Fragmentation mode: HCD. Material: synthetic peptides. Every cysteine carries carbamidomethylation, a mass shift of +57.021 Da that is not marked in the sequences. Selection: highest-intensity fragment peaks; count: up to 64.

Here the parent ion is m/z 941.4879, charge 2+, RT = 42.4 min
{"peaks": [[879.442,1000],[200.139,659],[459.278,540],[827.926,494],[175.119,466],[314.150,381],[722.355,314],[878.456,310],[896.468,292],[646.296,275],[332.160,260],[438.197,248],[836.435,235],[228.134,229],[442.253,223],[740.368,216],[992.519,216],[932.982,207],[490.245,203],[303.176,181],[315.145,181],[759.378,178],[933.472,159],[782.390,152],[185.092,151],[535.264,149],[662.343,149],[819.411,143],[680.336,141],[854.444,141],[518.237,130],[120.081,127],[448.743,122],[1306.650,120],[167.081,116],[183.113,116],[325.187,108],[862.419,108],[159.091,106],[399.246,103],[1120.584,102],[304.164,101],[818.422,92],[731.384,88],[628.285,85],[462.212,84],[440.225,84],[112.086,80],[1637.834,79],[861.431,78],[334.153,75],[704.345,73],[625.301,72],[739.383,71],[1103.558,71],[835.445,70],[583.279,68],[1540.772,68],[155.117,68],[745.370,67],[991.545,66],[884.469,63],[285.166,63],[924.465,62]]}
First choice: NLPSFWQLPPQDQRR, high
Formula: C85H128N26O23; Explained intensity: 74%; Bonds covered: 7 of 14; Observed mass: 1880.961 Da; Residues the ladder does not order: S4-W6, Q7-L8, P9-D12, Q13-R14
Ions assigned: 879.442 y7-NH3 | 200.139 a2 | 459.278 y3 | 827.926 y13^2 | 175.119 y1 | 314.150 int PSF-H2O | 722.355 int PPQDQR | 878.456 y7-H2O | 896.468 y7 | 646.296 int PSFWQ | 332.160 int PSF | 438.197 int PPQD | 228.134 b2 | 442.253 y3-NH3 | 992.519 y8-NH3 | 932.982 precursor-NH3^2 | 315.145 int WQ | 759.378 int PSFWQL | 782.390 y6-NH3 | 185.092 int PS | 819.411 y13-NH3^2 | 518.237 int PSFW | 120.081 imm. F | 448.743 y7^2 | 167.081 int PS-H2O | 325.187 b3 | 159.091 imm. W | 1120.584 y9-NH3 | 462.212 int FWQ | 440.225 y7-NH3^2 | 112.086 imm. R-NH3 | 334.153 int FW | 625.301 int PQDQR | 1540.772 y12-NH3 | 745.370 b6 | 991.545 y8-H2O | 884.469 y14^2 | 285.166 int QR